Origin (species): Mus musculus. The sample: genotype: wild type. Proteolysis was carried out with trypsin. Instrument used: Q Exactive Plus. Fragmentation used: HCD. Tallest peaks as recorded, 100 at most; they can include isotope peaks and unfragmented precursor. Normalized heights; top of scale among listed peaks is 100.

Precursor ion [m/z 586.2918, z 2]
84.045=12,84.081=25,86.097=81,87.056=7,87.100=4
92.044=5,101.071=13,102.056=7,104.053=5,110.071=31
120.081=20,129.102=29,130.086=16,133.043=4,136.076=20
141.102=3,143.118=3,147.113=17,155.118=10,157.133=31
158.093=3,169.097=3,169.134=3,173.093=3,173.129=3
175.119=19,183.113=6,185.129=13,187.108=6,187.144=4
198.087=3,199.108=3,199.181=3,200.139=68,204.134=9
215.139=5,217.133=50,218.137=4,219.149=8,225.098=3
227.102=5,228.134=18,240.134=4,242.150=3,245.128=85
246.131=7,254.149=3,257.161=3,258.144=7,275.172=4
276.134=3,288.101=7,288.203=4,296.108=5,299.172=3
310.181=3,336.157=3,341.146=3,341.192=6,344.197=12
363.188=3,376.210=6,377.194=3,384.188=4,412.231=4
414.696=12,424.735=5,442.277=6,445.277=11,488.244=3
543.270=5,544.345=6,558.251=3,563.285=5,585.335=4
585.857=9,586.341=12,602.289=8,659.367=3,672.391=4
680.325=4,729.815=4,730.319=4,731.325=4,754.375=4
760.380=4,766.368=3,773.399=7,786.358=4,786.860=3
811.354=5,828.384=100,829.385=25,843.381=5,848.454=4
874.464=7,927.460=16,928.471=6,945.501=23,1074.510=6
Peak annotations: 84.045 = imm E-H2O | 87.056 = imm N | 102.056 = imm E | 120.081 = imm F | 158.093 = y1-NH3 | 175.119 = y1 | 217.133 = a2 | 218.137 = a2 iso1 | 245.128 = b2 | 246.131 = b2 iso1 | 341.146 = int PEN | 344.197 = b3 | 384.188 = y3-NH3 | 414.696 = y7++ | 488.244 = y4 | 602.289 = y5 | 811.354 = y7-NH3 | 828.384 = y7 | 829.385 = y7 iso1 | 927.460 = y8 | 928.471 = y8 iso1
Peptide candidates:
- PFVPENSPER	0.99
Modifications: none | Precursor error: +1.8 ppm | Bonds covered: 5 of 9 | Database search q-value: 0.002 | Species: Mus musculus | Precursor neutral mass: 1170.569 Da